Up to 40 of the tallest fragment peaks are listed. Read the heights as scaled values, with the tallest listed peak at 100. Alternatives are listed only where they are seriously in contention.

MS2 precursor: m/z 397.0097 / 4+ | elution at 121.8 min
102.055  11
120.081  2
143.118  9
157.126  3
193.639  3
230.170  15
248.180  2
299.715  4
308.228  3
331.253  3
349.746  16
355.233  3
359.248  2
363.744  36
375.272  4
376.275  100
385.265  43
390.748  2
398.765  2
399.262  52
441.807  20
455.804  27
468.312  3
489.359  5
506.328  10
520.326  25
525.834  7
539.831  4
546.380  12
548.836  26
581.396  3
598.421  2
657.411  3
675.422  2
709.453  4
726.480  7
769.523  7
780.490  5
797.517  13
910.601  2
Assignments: 376.275: y1; 489.359: y2; 546.380: y3; 675.422: y4; 193.639: b1(2+); 598.421: b3; 299.715: b3(2+); 726.480: b4; 363.744: b4(2+); 797.517: b5; 399.262: b5(2+); 910.601: b6; 455.804: b6(2+); 520.326: b7(2+); 548.836: b8(2+); 359.248: y1-17; 657.411: y4-18; 468.312: b2-17; 581.396: b3-17; 709.453: b4-17; 355.233: b4-17(2+); 780.490: b5-17; 390.748: b5-17(2+); 539.831: b8-18(2+); 769.523: a5; 102.055: immonium E; 230.170: tag ion
Assignment: (tmt)-RVLQALEGLK(tmt), 99%
PTMs: a TMT 6/10/11-plex tag on the N-terminus and a TMT 6/10/11-plex tag on K10
Molecular formula: C66[13C]8H131N17[15N]2O18
Intensity explained: 75%
Protein's organism: Mus musculus
Neutral mass: 1584.010 Da
Stretches of unproven order: V2-L3

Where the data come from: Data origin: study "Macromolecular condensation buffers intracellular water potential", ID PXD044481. The sample was prepared from Mus musculus. Sample conditions: material: primary lung fibroblasts; tmt channels: control, hypoosmotic, hyperosmotic, low temperature, high temperature (duplicates) mixed in one run. The digest was prepared with trypsin. Instrument: Q Exactive; fragmentation: HCD.